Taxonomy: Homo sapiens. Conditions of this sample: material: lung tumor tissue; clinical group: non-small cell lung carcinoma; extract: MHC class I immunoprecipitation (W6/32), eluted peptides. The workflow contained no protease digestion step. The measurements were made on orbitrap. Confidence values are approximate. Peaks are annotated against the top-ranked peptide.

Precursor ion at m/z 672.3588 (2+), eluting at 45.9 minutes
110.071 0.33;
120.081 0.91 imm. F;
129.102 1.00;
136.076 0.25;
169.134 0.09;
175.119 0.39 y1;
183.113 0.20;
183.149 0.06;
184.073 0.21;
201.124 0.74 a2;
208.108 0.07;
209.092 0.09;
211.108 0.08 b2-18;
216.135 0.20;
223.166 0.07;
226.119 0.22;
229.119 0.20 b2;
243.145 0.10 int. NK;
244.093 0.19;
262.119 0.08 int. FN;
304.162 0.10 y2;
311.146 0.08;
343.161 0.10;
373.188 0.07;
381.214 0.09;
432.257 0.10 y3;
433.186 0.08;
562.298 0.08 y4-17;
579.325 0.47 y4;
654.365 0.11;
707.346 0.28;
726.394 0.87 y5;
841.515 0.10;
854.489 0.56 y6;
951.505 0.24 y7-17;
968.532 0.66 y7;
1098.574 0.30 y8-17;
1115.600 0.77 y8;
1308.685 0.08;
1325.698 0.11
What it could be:
1. EVFNKFFKER [99%]
Modifications: none | Calculated monoisotopic mass: 1342.7034 Da | Intensity explained: 62% | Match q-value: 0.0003 | Protein: FACT complex subunit SPT16 (SUPT16H, Q9Y5B9) | Protein positions: 192-201 | Precursor neutral mass: 1342.703 Da